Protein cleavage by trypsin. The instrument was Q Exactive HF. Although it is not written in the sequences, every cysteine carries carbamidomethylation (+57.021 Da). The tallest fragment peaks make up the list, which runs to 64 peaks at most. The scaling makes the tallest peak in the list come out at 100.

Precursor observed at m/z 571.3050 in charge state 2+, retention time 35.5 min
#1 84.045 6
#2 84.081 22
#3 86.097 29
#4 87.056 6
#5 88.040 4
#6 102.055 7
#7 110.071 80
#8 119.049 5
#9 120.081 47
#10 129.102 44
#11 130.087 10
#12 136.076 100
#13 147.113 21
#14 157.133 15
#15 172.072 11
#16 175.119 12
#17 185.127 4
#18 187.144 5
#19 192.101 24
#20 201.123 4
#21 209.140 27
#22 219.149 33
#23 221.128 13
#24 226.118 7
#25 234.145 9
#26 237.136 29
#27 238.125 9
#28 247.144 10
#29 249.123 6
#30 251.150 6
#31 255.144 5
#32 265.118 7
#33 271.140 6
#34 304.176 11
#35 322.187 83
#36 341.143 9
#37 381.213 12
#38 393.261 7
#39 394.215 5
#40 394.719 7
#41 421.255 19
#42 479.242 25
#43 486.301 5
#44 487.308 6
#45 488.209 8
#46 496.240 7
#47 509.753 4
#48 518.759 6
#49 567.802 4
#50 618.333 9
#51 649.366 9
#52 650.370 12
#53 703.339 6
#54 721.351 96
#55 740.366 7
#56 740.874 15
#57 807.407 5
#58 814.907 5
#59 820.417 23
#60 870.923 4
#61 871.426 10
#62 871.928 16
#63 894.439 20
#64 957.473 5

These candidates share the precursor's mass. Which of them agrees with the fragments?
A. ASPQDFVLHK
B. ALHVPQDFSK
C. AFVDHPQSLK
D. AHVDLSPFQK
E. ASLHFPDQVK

Candidate B: ALHVPQDFSK. b and y ions that find a matching peak: 1 for A, 11 for B, 1 for C, 1 for D and 1 for E.

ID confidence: near certain, 99%
Ions assigned:
ion	m/z
imm Q-NH3	84.05
imm K-NH3	84.08
imm L/I	86.10
imm D	88.04
imm H	110.07
imm F	120.08
y1-H2O+	129.10
y1-NH3+	130.09
y1+	147.11
a2+	157.13
b2+	185.13
int. HV-CO	209.14
int. PQ	226.12
y2+	234.15
int. HV	237.14
int. LH	251.15
b3-H2O+	304.18
b3+	322.19
int. PQD	341.14
y3+	381.21
a4+	393.26
b4+	421.26
y8++	479.24
y4+	496.24
y6-H2O+	703.34
y6+	721.35
y7+	820.42
y8+	957.47